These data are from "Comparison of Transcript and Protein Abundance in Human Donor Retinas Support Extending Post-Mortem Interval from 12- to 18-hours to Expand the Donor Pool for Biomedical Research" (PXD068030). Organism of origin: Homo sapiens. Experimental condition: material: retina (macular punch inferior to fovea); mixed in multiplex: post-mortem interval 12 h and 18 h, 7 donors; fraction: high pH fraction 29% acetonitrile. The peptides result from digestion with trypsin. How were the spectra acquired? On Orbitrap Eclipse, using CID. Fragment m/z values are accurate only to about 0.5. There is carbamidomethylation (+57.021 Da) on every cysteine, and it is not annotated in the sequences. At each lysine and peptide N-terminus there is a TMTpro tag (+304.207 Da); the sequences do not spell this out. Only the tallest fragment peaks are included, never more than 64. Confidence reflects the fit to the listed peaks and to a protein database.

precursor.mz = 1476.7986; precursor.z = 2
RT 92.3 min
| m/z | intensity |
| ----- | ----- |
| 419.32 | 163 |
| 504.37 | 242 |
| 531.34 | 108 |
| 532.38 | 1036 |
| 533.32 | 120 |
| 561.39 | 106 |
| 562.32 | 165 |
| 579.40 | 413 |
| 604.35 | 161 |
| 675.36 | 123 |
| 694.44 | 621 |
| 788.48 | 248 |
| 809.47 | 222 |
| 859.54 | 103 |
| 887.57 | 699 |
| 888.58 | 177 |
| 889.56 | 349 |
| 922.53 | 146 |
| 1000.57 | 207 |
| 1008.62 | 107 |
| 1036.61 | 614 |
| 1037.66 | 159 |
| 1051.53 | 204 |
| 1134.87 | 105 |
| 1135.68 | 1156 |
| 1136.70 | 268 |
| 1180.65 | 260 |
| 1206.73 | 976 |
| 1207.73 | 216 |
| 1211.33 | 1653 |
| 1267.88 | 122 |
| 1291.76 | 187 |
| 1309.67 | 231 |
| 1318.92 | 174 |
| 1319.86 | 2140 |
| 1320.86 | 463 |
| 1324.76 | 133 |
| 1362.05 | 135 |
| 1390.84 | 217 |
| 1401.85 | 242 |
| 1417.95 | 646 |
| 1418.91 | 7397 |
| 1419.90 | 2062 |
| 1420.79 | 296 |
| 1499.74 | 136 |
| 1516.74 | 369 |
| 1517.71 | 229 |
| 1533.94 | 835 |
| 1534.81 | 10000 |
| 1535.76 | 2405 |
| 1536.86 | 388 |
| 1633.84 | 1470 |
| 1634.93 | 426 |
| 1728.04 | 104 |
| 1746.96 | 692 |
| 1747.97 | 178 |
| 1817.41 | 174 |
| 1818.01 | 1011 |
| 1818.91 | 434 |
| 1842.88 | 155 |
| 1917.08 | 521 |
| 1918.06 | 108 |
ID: NIPPYFVALVPQEEELDDQK [0.99]
Formula: C123[13C]14H212N26[15N]4O41; Calculated mass: 2951.5777 Da; Error: +1.7 ppm; Matched intensity: 87%; Bonds covered: 15 of 19; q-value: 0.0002
Matched peaks:
419.32  b1
504.37  a2
532.38  b2
533.32  b2 M+1
561.39  y2-H2O
579.40  y2
694.44  y3
809.47  y4
889.56  b5
922.53  y5
1036.61  b6
1037.66  b6 M+1
1051.53  y6
1135.68  b7
1136.70  b7 M+1
1180.65  y7
1206.73  b8
1207.73  b8 M+1
1211.33  y18++
1309.67  y8
1319.86  b9
1320.86  b9 M+1
1390.84  a10
1401.85  b10-NH3
1418.91  b10
1419.90  b10 M+1
1516.74  y10-H2O
1534.81  y10
1535.76  y10 M+1
1633.84  y11
1634.93  y11 M+1
1746.96  y12
1747.97  y12 M+1
1818.01  y13
1818.91  y13 M+1
1917.08  y14
1918.06  y14 M+1